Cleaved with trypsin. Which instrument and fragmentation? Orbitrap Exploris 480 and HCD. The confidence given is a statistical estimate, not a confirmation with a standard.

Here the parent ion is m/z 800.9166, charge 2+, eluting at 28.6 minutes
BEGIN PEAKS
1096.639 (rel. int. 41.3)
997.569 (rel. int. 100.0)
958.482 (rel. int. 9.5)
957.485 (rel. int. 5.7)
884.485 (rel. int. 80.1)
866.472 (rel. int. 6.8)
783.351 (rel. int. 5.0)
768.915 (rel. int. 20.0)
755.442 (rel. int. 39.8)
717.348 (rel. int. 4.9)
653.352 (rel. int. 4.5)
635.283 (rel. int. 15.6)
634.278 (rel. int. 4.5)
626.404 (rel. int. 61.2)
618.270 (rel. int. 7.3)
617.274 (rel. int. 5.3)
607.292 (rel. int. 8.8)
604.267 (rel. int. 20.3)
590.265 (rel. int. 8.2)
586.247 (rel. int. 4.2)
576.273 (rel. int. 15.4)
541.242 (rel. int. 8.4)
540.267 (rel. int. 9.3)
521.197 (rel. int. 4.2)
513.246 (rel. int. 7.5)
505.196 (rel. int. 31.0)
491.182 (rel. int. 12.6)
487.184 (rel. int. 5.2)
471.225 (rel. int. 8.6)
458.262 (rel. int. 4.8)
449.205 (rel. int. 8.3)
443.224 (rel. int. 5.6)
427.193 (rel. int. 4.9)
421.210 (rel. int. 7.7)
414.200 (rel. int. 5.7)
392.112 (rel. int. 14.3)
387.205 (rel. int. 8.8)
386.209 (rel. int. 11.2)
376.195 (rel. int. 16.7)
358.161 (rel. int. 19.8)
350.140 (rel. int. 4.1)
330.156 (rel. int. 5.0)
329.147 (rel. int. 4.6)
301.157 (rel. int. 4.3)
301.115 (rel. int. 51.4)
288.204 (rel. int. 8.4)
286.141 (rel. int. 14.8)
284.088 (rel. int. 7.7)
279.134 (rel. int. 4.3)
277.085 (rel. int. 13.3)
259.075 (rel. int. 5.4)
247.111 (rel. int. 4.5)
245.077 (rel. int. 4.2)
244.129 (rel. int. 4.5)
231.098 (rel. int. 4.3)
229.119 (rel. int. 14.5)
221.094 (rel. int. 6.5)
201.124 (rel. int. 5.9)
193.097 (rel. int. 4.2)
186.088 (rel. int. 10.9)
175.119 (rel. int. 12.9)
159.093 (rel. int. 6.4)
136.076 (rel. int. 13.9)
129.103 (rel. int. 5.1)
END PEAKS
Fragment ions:
m/z 175.119: y1
m/z 201.124: a2
m/z 229.119: b2
m/z 245.077: internal DE
m/z 247.111: internal M(ox)V
m/z 259.075: internal EM(ox)-H2O
m/z 277.085: internal EM(ox)
m/z 288.204: y2
m/z 358.161: b3
m/z 392.112: internal DEM(ox)
m/z 487.184: b4-H2O
m/z 491.182: internal DEM(ox)V
m/z 505.196: b4
m/z 540.267: b5-CH4SO
m/z 576.273: a5
m/z 604.267: b5
m/z 626.404: y5
m/z 653.352: b6-CH4SO
m/z 717.348: b6
m/z 755.442: y6
m/z 768.915: precursor-CH4SO++
m/z 866.472: y7-H2O
m/z 884.485: y7
m/z 997.569: y8
m/z 1096.639: y9
Rank 1: LDEM(ox)VLEEPQLIR [99%]
Modifications: oxidation on M4 | Formula: C69H117N17O24S | Theoretical neutral mass: 1599.8178 Da | Cleavages seen: 9 of 12 | Observed mass: 1599.819 Da